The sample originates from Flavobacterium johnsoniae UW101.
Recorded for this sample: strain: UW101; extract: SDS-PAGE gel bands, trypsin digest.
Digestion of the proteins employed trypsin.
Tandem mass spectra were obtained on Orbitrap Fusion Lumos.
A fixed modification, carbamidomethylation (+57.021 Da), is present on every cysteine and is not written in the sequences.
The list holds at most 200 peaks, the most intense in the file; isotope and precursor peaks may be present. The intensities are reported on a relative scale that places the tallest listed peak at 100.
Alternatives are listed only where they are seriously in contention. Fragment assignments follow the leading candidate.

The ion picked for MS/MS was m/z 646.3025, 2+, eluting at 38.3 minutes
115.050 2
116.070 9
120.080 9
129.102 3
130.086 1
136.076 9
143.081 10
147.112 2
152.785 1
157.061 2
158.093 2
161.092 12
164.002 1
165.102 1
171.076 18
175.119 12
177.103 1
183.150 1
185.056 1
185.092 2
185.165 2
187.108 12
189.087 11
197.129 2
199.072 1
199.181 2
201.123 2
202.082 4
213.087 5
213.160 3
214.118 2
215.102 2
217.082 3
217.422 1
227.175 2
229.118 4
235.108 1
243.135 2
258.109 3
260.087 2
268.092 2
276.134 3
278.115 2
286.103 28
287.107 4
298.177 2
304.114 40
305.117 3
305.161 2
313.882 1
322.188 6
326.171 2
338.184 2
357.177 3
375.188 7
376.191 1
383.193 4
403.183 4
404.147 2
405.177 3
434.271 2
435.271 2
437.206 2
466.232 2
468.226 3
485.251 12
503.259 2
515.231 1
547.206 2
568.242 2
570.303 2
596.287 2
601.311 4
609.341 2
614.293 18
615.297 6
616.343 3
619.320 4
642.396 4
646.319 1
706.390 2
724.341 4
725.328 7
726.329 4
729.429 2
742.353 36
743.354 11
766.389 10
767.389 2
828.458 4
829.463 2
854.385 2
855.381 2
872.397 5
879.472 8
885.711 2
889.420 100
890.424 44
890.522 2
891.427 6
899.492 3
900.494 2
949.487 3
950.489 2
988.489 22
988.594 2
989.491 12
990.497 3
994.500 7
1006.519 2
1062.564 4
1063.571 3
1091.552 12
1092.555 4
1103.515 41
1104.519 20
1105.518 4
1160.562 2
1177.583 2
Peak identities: 120.080 = imm. F; 136.076 = imm. Y; 158.093 = y1-NH3; 161.092 = a2; 171.076 = b2-H2O; 175.119 = y1; 187.108 = int DV-CO; 189.087 = b2; 199.072 = int TD-H2O; 215.102 = int DV; 217.082 = int TD; 258.109 = int QE; 276.134 = int FQ; 286.103 = b3-H2O; 287.107 = b3-H2O iso1; 304.114 = b3; 305.117 = b3 iso1; 305.161 = y2-NH3; 322.188 = y2; 375.188 = a4; 376.191 = a4 iso1; 403.183 = b4; 405.177 = int FQE; 468.226 = y3-NH3; 485.251 = y3; 568.242 = int FQEY; 596.287 = y4-H2O; 614.293 = y4; 615.297 = y4 iso1; 724.341 = y5-H2O; 725.328 = y5-NH3; 726.329 = y5-NH3 iso1; 742.353 = y5; 743.354 = y5 iso1; 872.397 = y6-NH3; 889.420 = y6; 890.424 = y6 iso1; 891.427 = y6 iso2; 988.489 = y7; 989.491 = y7 iso1; 990.497 = y7 iso2; 1103.515 = y8; 1104.519 = y8 iso1; 1105.518 = y8 iso2
Match: STDVFQEYFR
Conf.: near certain, 99%
PTMs: none | Chemical formula: C59H82N14O19 | Error: +1.8 ppm | Cleavages seen: 8 of 9 | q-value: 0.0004 | Protein match: Hypothetical lipoprotein (Fjoh_0823, A5FLQ8) | Location: 245-254 | Organism: Flavobacterium johnsoniae